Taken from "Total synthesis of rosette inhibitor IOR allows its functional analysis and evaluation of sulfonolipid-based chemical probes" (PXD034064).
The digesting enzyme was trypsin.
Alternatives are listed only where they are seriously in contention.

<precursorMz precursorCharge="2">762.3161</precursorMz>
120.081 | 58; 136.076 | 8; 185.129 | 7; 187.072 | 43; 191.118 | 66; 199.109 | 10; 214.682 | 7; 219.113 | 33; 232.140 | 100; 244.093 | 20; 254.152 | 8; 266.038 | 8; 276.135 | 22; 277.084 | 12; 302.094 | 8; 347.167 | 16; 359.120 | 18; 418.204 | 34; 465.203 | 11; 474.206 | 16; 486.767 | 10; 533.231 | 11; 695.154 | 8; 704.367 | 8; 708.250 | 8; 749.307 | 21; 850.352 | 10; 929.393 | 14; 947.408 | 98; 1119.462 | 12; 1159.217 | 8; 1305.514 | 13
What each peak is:
  120.081 F immonium
  187.072 int GE
  191.118 a2
  199.109 int PT
  219.113 b2
  232.140 y2
  244.093 int GEG
  276.135 b3
  347.167 y3
  359.120 int GEGD
  418.204 y4
  465.203 y9-18^2
  474.206 y9^2
  533.231 y5
  749.307 y7
  850.352 y8
  929.393 y9-18
  947.408 y9
  1119.462 y11
  1305.514 y13
Candidate sequences:
* AFGEGDPTSEDAN[Deamidated]GR 0.99
Modified residues: deamidation on N13 | Theoretical neutral mass: 1522.6172 Da | Mass error: +0.3 ppm | Bond coverage: 10 of 14 | Measured neutral mass: 1522.618 Da